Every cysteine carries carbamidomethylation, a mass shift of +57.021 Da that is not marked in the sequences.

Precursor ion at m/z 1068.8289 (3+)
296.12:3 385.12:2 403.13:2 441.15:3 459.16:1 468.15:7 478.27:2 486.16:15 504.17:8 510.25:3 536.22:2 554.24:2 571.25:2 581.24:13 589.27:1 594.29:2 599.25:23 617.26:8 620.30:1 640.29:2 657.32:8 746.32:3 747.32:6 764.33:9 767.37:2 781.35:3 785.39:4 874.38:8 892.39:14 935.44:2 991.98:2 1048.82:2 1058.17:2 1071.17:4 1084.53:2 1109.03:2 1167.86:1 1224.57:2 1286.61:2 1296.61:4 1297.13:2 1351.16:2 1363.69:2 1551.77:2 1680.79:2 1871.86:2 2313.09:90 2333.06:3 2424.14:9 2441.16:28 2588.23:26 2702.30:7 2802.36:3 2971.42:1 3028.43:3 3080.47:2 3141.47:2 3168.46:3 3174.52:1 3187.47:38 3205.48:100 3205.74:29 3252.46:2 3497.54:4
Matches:
1. CP[Oxidation]ETLFQPSFIGMESAGIHETTYNSIMK, uncertain, 40%
Annotated peaks: y4 (478.27) | y14 (1551.77) | y15 +E (1680.79) | y21 (2313.09) | y22 +Q (2441.16) | y23 +F (2588.23) | y24++ +L (1351.16) | y25 +T (2802.36) | b3 +CP[Oxidation]E (403.13) | b4 +T (504.17) | b5 +L (617.26) | b6 +F (764.33) | b7 +Q (892.39) | y14-H2O++ (767.37) | y22-NH3 (2424.14) | b3-H2O (385.12) | b4-H2O (486.16) | b5-H2O (599.25) | b6-H2O (746.32) | b7-H2O (874.38) | a5 (589.27)

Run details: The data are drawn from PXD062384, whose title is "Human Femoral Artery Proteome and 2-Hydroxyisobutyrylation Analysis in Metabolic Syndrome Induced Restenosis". The sample analysed here came from Homo sapiens. Digestion was done with trypsin. Spectra from timsTOF Pro. Peaks come from MaxQuant's processed lists, in which most multiply charged fragments are given as 1+.